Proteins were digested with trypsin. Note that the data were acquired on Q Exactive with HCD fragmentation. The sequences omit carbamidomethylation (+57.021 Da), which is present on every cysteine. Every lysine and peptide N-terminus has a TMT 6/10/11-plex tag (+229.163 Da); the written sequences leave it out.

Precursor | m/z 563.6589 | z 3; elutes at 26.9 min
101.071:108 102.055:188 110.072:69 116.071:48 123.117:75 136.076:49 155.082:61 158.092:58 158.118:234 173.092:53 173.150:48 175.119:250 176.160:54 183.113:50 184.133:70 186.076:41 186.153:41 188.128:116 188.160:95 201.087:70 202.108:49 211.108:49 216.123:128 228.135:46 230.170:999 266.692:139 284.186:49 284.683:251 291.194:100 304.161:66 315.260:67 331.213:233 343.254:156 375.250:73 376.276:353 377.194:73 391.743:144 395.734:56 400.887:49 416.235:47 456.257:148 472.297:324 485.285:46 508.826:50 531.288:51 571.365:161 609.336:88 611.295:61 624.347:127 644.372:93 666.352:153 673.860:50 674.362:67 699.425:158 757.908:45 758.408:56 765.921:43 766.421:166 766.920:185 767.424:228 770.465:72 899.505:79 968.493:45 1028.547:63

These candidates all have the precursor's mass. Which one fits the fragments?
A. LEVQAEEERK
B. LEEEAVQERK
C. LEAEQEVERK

A (LEVQAEEERK). b and y ions with a match: 13 for A, 8 for B and 8 for C.

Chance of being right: 99%
What each peak is: 101.071: immonium Q, 102.055: immonium E, 230.170: whole tag, 266.692: y2^2, 315.260: a1, 331.213: y3^2, 343.254: b1, 376.276: y1, 395.734: y4^2, 472.297: b2, 571.365: b3, 609.336: y8^2, 673.860: y9^2, 674.362: y9^2 isotope, 699.425: b4, 770.465: b5, 899.505: b6, 1028.547: b7